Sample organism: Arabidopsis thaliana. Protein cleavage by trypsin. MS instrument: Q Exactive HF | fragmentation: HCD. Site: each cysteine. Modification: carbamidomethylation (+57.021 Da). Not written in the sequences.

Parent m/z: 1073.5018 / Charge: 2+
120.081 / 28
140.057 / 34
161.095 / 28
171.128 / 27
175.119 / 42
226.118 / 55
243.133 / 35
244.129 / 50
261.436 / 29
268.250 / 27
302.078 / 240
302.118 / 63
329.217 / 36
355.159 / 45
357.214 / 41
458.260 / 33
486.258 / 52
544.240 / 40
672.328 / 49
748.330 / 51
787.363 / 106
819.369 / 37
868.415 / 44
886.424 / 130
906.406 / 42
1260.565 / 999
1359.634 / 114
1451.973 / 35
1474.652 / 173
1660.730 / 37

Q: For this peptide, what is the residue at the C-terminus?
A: Arginine [R].

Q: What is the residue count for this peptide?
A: Number of residues: 19.

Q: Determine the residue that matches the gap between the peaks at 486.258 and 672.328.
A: Subtraction gives 186.070, which matches the residue mass of tryptophan (W) (186.079).

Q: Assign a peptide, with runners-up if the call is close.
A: GSVIEWDVPEQSAGQQEMR
Estimated probability: 99%

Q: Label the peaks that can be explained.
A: 1260.57 y11; 1474.65 y13; 886.42 b8; 1359.63 y12; 787.36 b7; 226.12 b3-H2O; 486.26 b5; 748.33 y6; 244.13 b3; 672.33 b6; 355.16 internal-PEQ; 868.42 b8-H2O; 906.41 y8; 175.12 y1; 357.21 b4; 544.24 internal-IEWD; 819.37 y7; 1660.73 y14; 329.22 a4; 243.13 internal-IE; 458.26 a5

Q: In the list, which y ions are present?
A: y1, y6, y7, y8, y11, y12, y13 and y14.

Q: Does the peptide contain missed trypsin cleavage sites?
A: There are none.

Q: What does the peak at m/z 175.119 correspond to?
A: m/z 175.119, ion y1, the last residue (R), charge 1+.